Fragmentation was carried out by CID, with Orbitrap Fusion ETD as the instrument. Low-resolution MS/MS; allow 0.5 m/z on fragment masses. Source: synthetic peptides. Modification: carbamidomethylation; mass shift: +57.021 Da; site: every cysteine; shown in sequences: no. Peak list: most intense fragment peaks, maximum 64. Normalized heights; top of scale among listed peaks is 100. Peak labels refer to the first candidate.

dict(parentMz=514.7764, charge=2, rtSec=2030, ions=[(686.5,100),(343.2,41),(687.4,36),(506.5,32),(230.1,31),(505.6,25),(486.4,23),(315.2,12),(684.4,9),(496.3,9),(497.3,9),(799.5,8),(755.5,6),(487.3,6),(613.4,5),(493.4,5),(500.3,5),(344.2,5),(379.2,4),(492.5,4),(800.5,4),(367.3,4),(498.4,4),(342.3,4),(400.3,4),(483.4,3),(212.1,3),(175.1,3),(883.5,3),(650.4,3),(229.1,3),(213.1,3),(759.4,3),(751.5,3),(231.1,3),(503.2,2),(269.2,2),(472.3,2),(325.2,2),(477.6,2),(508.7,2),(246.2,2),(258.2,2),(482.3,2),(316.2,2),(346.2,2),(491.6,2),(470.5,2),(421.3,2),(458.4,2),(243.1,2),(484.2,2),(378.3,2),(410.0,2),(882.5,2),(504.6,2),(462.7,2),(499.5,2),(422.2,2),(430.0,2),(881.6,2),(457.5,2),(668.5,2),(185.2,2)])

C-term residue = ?
It is lysine (K).

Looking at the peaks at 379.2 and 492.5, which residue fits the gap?
Gap 113.3: leucine or isoleucine (L/I), residue mass 113.1.

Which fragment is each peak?
y3 +TMK 379.2; y4 +L 492.5; y6 +PP 686.5; y7 +I 799.5; y7²⁺ 400.3; b2 +DN 230.1; b3 +I 343.2; b6 +PPL 650.4; b7 +T 751.5; b8 +M 882.5; b2-H2O 212.1; b3-H2O 325.2; a3 315.2; p-H2O²⁺ 505.6; y6 M+1 687.4; y7 M+1 800.5

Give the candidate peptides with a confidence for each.
DNIPPLTMK
Confidence in the match: 0.99

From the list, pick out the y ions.
y3, y4, y6 and y7.